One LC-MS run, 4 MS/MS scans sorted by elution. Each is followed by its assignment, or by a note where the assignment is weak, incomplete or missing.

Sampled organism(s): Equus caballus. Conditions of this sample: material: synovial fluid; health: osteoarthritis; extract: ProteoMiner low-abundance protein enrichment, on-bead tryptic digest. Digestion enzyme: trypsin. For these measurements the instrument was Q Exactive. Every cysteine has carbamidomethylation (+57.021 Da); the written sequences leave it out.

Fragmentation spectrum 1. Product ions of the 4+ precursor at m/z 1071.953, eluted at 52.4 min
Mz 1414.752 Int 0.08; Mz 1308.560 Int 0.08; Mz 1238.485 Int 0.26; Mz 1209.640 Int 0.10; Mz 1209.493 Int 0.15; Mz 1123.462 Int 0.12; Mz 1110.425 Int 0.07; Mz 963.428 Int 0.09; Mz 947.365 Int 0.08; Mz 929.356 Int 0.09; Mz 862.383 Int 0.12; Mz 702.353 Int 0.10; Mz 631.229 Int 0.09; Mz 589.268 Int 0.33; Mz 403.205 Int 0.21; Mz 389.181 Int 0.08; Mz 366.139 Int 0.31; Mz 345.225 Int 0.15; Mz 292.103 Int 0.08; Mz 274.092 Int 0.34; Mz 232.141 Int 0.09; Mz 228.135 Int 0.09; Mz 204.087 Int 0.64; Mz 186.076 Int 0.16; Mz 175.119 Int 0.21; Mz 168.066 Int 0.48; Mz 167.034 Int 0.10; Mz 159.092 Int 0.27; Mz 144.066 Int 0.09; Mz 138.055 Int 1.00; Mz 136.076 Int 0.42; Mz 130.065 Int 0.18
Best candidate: CFDHAAGTSYVVGETWEKPYQGWMM[+15.9949]VDCTCLGEGNGR
Certainty: 0.45
Could also be: CFDHAAGTSYVVGETWEKPYQGWM[+15.9949]MVDCTCLGEGNGR [0.45]
Protein's organism: Equus caballus
Peak identities for the first candidate: 136.076: Imm-Y; 159.092: Imm-W; 175.119: y1; 232.141: y2; 389.181: int. PYQ; 403.205: y4; 589.268: y6; 631.229: b5; 702.353: y7; 862.383: y8; 929.356: b9-18; 947.365: b9; 963.428: y9; 1110.425: b10; 1123.462: y10; 1209.493: b11; 1238.485: y11; 1308.560: b12

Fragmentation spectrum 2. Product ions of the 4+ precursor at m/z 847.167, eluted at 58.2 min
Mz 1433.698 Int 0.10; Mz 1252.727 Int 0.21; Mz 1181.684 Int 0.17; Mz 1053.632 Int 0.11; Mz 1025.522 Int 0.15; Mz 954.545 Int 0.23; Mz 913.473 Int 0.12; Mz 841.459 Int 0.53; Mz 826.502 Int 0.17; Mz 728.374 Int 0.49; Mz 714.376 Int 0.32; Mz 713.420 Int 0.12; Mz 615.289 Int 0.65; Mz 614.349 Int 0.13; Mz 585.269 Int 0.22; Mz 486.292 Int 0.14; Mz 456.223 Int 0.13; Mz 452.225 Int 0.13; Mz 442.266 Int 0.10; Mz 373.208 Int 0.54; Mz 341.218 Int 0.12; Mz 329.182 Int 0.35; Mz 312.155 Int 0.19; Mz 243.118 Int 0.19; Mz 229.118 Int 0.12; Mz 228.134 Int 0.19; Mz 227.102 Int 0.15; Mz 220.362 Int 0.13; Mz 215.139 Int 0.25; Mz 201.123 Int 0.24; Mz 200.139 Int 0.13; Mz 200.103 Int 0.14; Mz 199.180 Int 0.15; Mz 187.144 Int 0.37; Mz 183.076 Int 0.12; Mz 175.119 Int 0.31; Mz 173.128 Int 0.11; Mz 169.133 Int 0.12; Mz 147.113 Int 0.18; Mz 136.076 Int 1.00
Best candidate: VEGSNKVPVDPATYGQFYGGDSYIILYNYR
Certainty: 0.90
Could also be: -
Modifications: none | Theoretical neutral mass: 3384.6303 Da | Protein's organism: Equus caballus | Order not shown by the fragments: V1-E2, G3-V7, P8-D10, P11-Y18, G19-Y23, N28-Y29
Peak identities: 136.076: Imm-Y; 175.119: y1; 201.123: a2; 229.118: b2; 312.155: int. PVD; 452.225: y3; 615.289: y4; 714.376: b7; 728.374: y5; 841.459: y6; 954.545: y7; 1025.522: b10; 1433.698: y12
Probably co-isolated: TLNLAQNLLVQLPEK/2 at m/z 847.50, with 147.113: y1; 215.139: b2; 329.182: b3; 373.208: y3; 442.266: b4; 486.292: y4; 614.349: y5; 713.420: y6; 826.502: y7; 1053.632: y9; 1181.684: y10; 1252.727: y11

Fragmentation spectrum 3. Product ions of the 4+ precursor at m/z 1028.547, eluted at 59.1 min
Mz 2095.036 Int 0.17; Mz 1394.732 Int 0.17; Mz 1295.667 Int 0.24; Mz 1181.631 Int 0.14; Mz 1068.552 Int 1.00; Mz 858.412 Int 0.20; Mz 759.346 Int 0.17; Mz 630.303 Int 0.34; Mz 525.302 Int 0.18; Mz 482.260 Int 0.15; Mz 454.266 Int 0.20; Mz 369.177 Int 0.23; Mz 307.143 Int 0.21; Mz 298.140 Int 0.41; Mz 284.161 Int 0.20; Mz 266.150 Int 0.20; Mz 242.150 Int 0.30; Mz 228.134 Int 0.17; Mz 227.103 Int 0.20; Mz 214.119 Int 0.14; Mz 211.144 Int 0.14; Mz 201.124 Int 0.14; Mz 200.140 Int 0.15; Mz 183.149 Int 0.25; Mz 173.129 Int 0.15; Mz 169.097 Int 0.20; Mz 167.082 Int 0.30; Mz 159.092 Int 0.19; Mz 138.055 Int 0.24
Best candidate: VTGWGNLKETWTGHIGEVQPSVLQVVNLPIVEHSVCK
Certainty: 0.90
Could also be: -
Modifications: only the fixed ones | Theoretical neutral mass: 4110.1361 Da | Protein's organism: Equus caballus | Order not shown by the fragments: V1-T2, G3-V25, P29-I30, H33-V35, C36-K37
Peak identities: 159.092: Imm-W; 173.129: a2; 183.149: int. LP-28; 200.140: int. NL-28; 201.124: b2; 211.144: int. LP; 214.119: int. VN; 228.134: int. NL; 242.150: int. LQ; 266.150: int. PSV-18; 284.161: int. PSV; 307.143: y2; 525.302: int. PSVLQ; 630.303: y5; 759.346: y6; 858.412: y7; 1068.552: y9; 1181.631: y10; 1295.667: y11; 1394.732: y12

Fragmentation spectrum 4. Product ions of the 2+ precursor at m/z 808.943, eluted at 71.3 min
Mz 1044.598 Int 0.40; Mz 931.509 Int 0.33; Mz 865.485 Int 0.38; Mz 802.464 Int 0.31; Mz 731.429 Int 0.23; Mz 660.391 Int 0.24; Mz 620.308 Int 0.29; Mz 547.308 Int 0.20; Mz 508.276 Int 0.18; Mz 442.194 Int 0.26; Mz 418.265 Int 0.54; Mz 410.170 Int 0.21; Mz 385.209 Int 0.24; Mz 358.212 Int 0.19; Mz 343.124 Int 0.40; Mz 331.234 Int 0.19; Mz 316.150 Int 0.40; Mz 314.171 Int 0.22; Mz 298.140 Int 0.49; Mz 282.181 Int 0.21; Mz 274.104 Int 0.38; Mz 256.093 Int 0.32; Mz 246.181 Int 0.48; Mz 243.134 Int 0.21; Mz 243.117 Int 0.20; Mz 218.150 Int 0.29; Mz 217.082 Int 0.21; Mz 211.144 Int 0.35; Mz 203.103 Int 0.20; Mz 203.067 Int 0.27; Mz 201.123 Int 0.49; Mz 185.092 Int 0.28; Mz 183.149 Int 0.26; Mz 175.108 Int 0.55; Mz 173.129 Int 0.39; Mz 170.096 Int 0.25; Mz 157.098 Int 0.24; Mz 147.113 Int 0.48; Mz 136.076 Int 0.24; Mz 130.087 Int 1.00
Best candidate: LSDASVLEAALESLAK
Certainty: 0.99
Could also be: -
Modifications: none | Theoretical neutral mass: 1615.8669 Da | Protein's organism: Equus caballus | Order not shown by the fragments: L1-S2, A4-V6
Peak identities: 130.087: y1-17; 147.113: y1; 173.129: a2; 201.123: b2; 203.067: int. SD; 217.082: int. ES; 218.150: y2; 243.134: int. LE; 256.093: int. SDA-18; 274.104: int. SDA; 298.140: b3-18; 314.171: int. LEA; 316.150: b3; 331.234: y3; 385.209: int. LEAA; 418.265: y4; 547.308: y5; 660.391: y6; 731.429: y7; 802.464: y8; 931.509: y9; 1044.598: y10